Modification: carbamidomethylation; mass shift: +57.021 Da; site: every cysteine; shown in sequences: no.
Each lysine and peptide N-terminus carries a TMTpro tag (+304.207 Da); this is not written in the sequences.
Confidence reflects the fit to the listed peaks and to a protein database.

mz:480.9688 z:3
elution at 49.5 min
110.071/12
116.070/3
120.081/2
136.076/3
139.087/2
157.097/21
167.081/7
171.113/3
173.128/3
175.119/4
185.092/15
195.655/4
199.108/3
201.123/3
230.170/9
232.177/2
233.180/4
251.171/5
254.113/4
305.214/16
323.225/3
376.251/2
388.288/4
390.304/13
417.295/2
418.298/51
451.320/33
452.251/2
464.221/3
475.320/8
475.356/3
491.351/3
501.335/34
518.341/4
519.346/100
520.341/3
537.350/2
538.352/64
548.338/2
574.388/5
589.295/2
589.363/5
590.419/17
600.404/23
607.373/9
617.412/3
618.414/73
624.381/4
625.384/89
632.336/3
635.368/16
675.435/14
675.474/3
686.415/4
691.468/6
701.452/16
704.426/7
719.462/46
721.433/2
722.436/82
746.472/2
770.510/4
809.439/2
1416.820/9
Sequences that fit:
1. ITVTPSSK	confident
Elemental formula: C52[13C]14H115N11[15N]4O19 | Theoretical neutral mass: 1439.8845 Da | Precursor mass error: +0.1 ppm | Intensity explained: 82% | Bond coverage: 7 of 7 | Protein match: Nodal modulator 1 (Nomo1, D3ZSA9) | Residues: 755-762 | Species: Rattus norvegicus | Neutral mass: 1439.885 Da
Peak labels: y1 +K (451.320), y2 +S (538.352), y3 +S (625.384), y4 +P (722.436), b1 +I (418.298), b2 +T (519.346), b3 +V (618.414), b4 +T (719.462), y2-H2O (520.341), y3-H2O (607.373), y4-H2O (704.426), b2-H2O (501.335), b3-H2O (600.404), b4-H2O (701.452), a1 (390.304), a2 (491.351), a3 (590.419), a4 (691.468), PS-CO internal (157.097), PS-H2O internal (167.081), TP-CO internal (171.113), TV-CO internal (173.128), PS internal (185.092), TP internal (199.108), TV internal (201.123), tag ion (305.214)

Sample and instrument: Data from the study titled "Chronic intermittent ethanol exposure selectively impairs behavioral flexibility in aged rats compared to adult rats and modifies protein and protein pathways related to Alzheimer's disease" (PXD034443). Organism(s): Rattus norvegicus. Enzyme used for proteolysis: trypsin. Measurements were performed with Q Exactive HF as the instrument.